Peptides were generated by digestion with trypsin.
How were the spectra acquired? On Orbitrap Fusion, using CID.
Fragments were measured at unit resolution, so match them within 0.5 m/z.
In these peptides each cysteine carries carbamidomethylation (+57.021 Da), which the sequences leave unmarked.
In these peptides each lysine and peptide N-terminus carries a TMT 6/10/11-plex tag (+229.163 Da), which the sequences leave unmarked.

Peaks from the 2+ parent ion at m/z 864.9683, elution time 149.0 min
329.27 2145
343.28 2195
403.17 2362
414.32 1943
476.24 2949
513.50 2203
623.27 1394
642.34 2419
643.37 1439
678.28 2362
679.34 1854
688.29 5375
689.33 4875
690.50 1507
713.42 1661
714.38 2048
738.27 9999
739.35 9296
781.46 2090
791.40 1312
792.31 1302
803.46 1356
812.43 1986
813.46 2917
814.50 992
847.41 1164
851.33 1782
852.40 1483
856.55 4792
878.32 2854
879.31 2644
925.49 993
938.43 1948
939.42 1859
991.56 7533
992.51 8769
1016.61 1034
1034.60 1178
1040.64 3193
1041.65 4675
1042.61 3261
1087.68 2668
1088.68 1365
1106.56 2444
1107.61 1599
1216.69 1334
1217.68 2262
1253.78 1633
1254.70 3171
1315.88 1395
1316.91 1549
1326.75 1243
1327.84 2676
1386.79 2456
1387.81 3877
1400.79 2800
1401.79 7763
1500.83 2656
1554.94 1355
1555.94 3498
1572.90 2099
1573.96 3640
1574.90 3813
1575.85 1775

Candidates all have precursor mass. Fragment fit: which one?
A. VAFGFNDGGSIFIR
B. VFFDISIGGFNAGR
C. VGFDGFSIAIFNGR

Best fit: B

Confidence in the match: near certain
Interpreted peaks:
329.27,b1
476.24,b2
623.27,b3
678.28,y7
738.27,b4
791.40,y8
851.33,b5
878.32,y9
938.43,b6
991.56,y10
1106.56,y11
1107.61,y11 isotope
1253.78,y12
1400.79,y13
1554.94,b13